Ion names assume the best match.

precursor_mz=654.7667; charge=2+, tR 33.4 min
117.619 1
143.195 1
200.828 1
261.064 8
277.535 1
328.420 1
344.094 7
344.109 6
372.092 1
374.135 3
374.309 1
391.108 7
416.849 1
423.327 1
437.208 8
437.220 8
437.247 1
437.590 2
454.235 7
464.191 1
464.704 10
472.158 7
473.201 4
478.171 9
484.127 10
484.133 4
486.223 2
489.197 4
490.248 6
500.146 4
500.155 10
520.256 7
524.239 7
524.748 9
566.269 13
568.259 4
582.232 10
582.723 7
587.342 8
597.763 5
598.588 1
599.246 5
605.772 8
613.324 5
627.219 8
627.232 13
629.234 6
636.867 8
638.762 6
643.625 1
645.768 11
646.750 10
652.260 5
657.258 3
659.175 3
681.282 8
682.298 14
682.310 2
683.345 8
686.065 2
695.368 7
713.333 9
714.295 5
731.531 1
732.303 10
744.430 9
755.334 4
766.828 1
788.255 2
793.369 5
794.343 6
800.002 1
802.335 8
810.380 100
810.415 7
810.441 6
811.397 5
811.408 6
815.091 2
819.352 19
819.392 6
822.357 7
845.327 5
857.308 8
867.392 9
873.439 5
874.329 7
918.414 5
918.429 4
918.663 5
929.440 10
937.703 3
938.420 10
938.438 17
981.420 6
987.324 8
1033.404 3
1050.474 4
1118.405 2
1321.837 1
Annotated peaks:
mz,ion
568.259,y4+
682.298,y5+ +N
819.352,y6+ +H
918.429,y7+ +V
391.108,b2+ +FY(ph)
627.232,b4+ +VH
987.324,b7+ +NDM
802.335,y6-NH3+
472.158,b3-H2O+
605.772,precursor-H3PO4++
645.768,precursor-H2O++
Suggested sequence: FY(ph)VHNDMFR
Match probability: 99%
Other possibilities: none
Molecular formula: C57H78N15O17PS
Share of listed intensity explained: 15%
Backbone bonds with an ion: 5 of 8
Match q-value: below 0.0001
Protein: Ras GTPase-activating protein-binding protein 2 (G3BP2, Q9UN86)
Location: 124-132
Neutral mass: 1307.519 Da

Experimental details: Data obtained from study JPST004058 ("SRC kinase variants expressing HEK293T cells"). Derived from Homo sapiens. Experimental condition: strain: HEK293T; material: cell lysate; extract: TiO2 phosphopeptide enrichment. Proteolysis was carried out with trypsin.